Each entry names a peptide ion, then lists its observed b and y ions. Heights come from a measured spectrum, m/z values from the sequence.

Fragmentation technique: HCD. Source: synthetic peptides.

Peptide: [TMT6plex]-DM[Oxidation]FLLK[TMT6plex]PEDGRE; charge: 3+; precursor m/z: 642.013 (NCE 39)
148.0604 = 7 [y1+]
304.1616 = 3 [y2+]
345.1971 = 62 [b1+]
351.6563 = 1 [y6++]
361.1830 = 100 [y3+]
476.2100 = 24 [y4+]
492.2325 = 3 [b2+]
530.2852 = 4 [y7++]
586.8273 = 3 [y8++]
611.8671 = 8 [b6++]
639.3010 = 4 [b3+]
643.3693 = 3 [y9++]
660.3935 = 6 [b7++]
702.3053 = 17 [y6+]
716.9035 = 7 [y10++]
724.9148 = 2 [b8++]
752.3850 = 3 [b4+]
782.4283 = 4 [b9++]
790.4212 = 16 [y11++]
865.4691 = 1 [b5+]
1059.5632 = 1 [y7+]

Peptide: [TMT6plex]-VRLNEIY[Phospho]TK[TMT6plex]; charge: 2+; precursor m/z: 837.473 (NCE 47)
329.2386 = 100 [b1+]
376.2757 = 80 [y1+]
421.2583 = 14 [b5++]
477.3234 = 37 [y2+]
477.8003 = 5 [b6++]
485.3397 = 54 [b2+]
598.4238 = 18 [b3+]
712.4667 = 32 [b4+]
720.3531 = 10 [y3+]
833.4371 = 4 [y4+]
841.5093 = 35 [b5+]
954.5934 = 6 [b6+]

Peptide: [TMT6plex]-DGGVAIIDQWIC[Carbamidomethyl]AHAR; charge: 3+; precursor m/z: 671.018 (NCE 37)
175.1190 = 9 [y1+]
246.1561 = 7 [y2+]
307.6450 = 2 [y5++]
345.1971 = 3 [b1+]
364.1870 = 2 [y6++]
383.2150 = 8 [y3+]
454.2521 = 10 [y4+]
457.2267 = 1 [y7++]
459.2401 = 8 [b3+]
558.3085 = 37 [b4+]
614.2827 = 41 [y5+]
629.3456 = 100 [b5+]
727.3668 = 37 [y6+]
742.4297 = 61 [b6+]
855.5137 = 9 [b7+]
913.4461 = 23 [y7+]
970.5406 = 17 [b8+]
1041.5046 = 11 [y8+]
1098.5992 = 12 [b9+]
1156.5316 = 17 [y9+]
1269.6157 = 5 [y10+]
1284.6786 = 1 [b10+]

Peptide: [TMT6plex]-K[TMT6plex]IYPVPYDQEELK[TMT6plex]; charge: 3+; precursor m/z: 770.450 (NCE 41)
294.2177 = 26 [b1++]
350.7597 = 41 [b2++]
376.2757 = 33 [y1+]
432.2914 = 100 [b3++]
480.8178 = 15 [b4++]
489.3598 = 22 [y2+]
530.3520 = 18 [b5++]
587.4281 = 35 [b1+]
618.4024 = 16 [y3+]
700.5121 = 18 [b2+]
717.9235 = 2 [b8++]
747.4450 = 10 [y4+]
863.5755 = 22 [b3+]
875.5035 = 8 [y5+]
960.6282 = 3 [b4+]
990.5305 = 9 [y6+]
1059.6967 = 6 [b5+]
1153.5939 = 4 [y7+]
1250.6466 = 9 [y8+]

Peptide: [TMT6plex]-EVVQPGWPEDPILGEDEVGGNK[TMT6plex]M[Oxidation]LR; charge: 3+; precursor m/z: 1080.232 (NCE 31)
359.2128 = 11 [b1+]
458.2812 = 22 [b2+]
557.3496 = 44 [b3+]
624.8502 = 22 [y9++]
685.4082 = 100 [b4+]
839.4824 = 11 [b6+]
937.0062 = 89 [y15++]
994.5197 = 11 [y16++]
1025.5618 = 67 [b7+]
1107.5673 = 22 [y18++]
1277.6440 = 44 [y21++]
1366.6841 = 44 [b10+]

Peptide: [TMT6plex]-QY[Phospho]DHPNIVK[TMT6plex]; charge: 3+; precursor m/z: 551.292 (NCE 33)
358.2288 = 5 [b1+]
376.2757 = 85 [y1+]
400.2656 = 90 [y5++]
427.1758 = 47 [b4++]
468.7950 = 7 [y6++]
475.3441 = 95 [y2+]
532.7236 = 65 [b6++]
588.4282 = 55 [y3+]
589.2657 = 29 [b7++]
638.7999 = 5 [b8++]
647.8234 = 5 [y8++]
702.4711 = 36 [y4+]
716.2854 = 51 [b3+]
799.5239 = 36 [y5+]
853.3443 = 100 [b4+]

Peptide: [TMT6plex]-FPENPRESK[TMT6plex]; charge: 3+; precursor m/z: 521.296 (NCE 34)
374.7294 = 2 [y4++]
376.2757 = 13 [y1+]
377.2386 = 49 [b1+]
423.2558 = 22 [y5++]
463.3078 = 30 [y2+]
474.2914 = 3 [b2+]
480.2772 = 82 [y6++]
485.7690 = 14 [b6++]
544.7985 = 3 [y7++]
550.2903 = 7 [b7++]
592.3503 = 31 [y3+]
593.3249 = 100 [y8++]
603.3340 = 51 [b3+]
717.3769 = 39 [b4+]

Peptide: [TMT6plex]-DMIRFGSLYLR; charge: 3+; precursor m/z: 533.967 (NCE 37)
175.1190 = 100 [y1+]
288.2030 = 7 [y2+]
373.2151 = 21 [b4++]
451.2664 = 18 [y3+]
506.2903 = 7 [y8++]
518.7760 = 14 [b7++]
564.3504 = 11 [y4+]
575.3181 = 40 [b8++]
589.3217 = 14 [b3+]
651.3824 = 14 [y5+]
656.8497 = 56 [b9++]
708.4039 = 35 [y6+]
713.3917 = 21 [b10++]
855.4723 = 41 [y7+]
1149.6288 = 2 [b8+]
1312.6921 = 2 [b9+]

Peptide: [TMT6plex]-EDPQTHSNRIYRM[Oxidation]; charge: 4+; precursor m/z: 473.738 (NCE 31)
359.2128 = 2 [b1+]
364.8504 = 2 [y8+++]
398.5330 = 2 [y9+++]
441.2192 = 1 [y10+++]
469.2325 = 7 [b6++]
473.5701 = 28 [y11+++]
474.2397 = 100 [b2+]
478.2426 = 6 [y7++]
546.7720 = 8 [y8++]
571.2925 = 3 [b3+]
597.2958 = 17 [y9++]
598.3018 = 4 [y4+]
661.3251 = 4 [y10++]
699.3511 = 3 [b4+]

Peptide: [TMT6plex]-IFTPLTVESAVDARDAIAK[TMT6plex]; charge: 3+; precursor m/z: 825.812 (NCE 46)
343.2543 = 100 [b1+]
376.2757 = 34 [y1+]
447.3128 = 45 [y2+]
451.7847 = 7 [y6++]
487.3032 = 59 [y7++]
490.3227 = 64 [b2+]
560.3969 = 14 [y3+]
591.3704 = 55 [b3+]
631.4340 = 21 [y4+]
673.3855 = 5 [y11++]
746.4610 = 13 [y5+]
801.5072 = 14 [b5+]
902.5621 = 13 [y6+]
943.0333 = 4 [y16++]
973.5992 = 23 [y7+]
1088.6261 = 3 [y8+]

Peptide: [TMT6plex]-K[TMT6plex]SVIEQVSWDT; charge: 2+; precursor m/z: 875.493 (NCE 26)
235.0925 = 2 [y2+]
421.1718 = 4 [y3+]
508.2038 = 3 [y4+]
508.3312 = 8 [b5++]
572.3605 = 39 [b6++]
587.4281 = 4 [b1+]
607.2722 = 2 [y5+]
621.8947 = 71 [b7++]
665.4108 = 64 [b8++]
735.3308 = 2 [y6+]
758.4504 = 18 [b9++]
773.5286 = 4 [b3+]
815.9639 = 100 [b10++]
886.6126 = 6 [b4+]
1015.6552 = 8 [b5+]
1143.7137 = 8 [b6+]
1242.7822 = 9 [b7+]
1329.8142 = 5 [b8+]

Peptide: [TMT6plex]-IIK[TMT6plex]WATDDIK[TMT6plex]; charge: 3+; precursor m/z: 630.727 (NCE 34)
343.2543 = 26 [b1+]
376.2757 = 37 [y1+]
407.3018 = 32 [b3++]
456.3383 = 16 [b2+]
489.3598 = 68 [y2+]
500.3414 = 32 [b4++]
535.8600 = 58 [b5++]
586.3838 = 26 [b6++]
604.3867 = 47 [y3+]
643.8973 = 68 [b7++]
701.4108 = 100 [b8++]
717.9215 = 21 [y8++]
719.4137 = 21 [y4+]
757.9528 = 42 [b9++]
774.4635 = 47 [y9++]
820.4614 = 26 [y5+]
891.4985 = 16 [y6+]
1077.5778 = 5 [y7+]

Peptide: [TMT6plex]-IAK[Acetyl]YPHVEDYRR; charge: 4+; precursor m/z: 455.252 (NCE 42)
166.1137 = 2 [y2++]
175.1190 = 44 [y1+]
247.6453 = 100 [y3++]
292.7021 = 6 [b3++]
305.1588 = 3 [y4++]
325.4983 = 1 [y7+++]
331.2201 = 1 [y2+]
343.2543 = 28 [b1+]
369.6801 = 2 [y5++]
374.2338 = 1 [b4++]
414.2914 = 32 [b2+]
419.2143 = 10 [y6++]
487.7438 = 14 [y7++]
491.2896 = 5 [b6++]
494.2834 = 5 [y3+]
536.2701 = 9 [y8++]
584.3969 = 41 [b3+]
609.3104 = 2 [y4+]
738.3529 = 2 [y5+]
747.4603 = 16 [b4+]
837.4213 = 2 [y6+]